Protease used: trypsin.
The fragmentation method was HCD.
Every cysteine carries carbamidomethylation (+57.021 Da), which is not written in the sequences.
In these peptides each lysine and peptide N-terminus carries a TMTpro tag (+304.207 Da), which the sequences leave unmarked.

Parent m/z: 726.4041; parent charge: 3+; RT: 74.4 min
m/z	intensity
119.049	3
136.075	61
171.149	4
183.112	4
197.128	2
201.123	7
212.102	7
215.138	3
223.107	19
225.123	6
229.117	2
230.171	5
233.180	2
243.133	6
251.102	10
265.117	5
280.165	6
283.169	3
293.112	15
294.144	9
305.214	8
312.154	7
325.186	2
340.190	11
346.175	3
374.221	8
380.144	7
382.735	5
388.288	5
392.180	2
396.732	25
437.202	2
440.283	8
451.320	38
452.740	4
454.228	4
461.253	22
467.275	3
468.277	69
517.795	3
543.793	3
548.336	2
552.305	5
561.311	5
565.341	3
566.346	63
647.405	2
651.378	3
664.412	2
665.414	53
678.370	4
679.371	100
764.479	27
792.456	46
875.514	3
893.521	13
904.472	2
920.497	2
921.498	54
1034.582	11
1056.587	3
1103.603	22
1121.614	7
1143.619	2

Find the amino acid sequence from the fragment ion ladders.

Precursor m/z = 726.4041, charge = 3+, neutral mass = 2176.190 Da.

y ions, from the C-terminus, starting at water plus a proton (19.018):
y1 451.320: +432.302 = K(+304.21)
y2 566.346: +115.026 = D
y3 665.414: +99.068 = V
y4 764.479: +99.065 = V
y5 893.521: +129.042 = E
y6 1056.587: +163.066 = Y
y7 1143.619: +87.032 = S
Final y -> MH+: 1033.58 = a gap of unknown composition

b ladder from the N-terminus, baseline proton = 1.007:
b1 468.277: +467.270 = Y with the terminal +304.21
b3 679.371: +211.094 = tentatively N + P, order unknown
b4 792.456: +113.085 = L/I
b5 921.498: +129.042 = E
b6 1034.582: +113.084 = L/I
b7 1121.614: +87.032 = S

That gives Y{211.094}LELSYEVVDK; these steps do not settle the rest. Each L may be isoleucine.

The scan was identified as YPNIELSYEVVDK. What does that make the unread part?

211.094 Da is PN, whose residues add up to 211.096.
Peptide mass: 2176.191 Da (calculated).

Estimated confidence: 99%
Peak annotations: immonium Y at 136.075; internal LS-H2O at 183.112; internal LS at 201.123; internal PN at 212.102; internal IE-CO at 215.138; internal SY-CO at 223.107; internal IE-H2O at 225.123; internal EV at 229.117; internal IE at 243.133; internal SY at 251.102; internal YE-CO at 265.117; internal YE at 293.112; whole tag at 305.214; internal PNI at 325.186; internal SYE at 380.144; internal YEV at 392.180; a1 at 440.283; y1 at 451.320; internal PNIE at 454.228; b1 at 468.277; y2-H2O at 548.336; y2 at 566.346; y3-H2O at 647.405; a3 at 651.378; y3 at 665.414; b3 at 679.371; y4 at 764.479; b4 at 792.456; y5-H2O at 875.514; y5 at 893.521; b5-NH3 at 904.472; b5 at 921.498; b6 at 1034.582; y6 at 1056.587; b7-H2O at 1103.603; b7 at 1121.614; y7 at 1143.619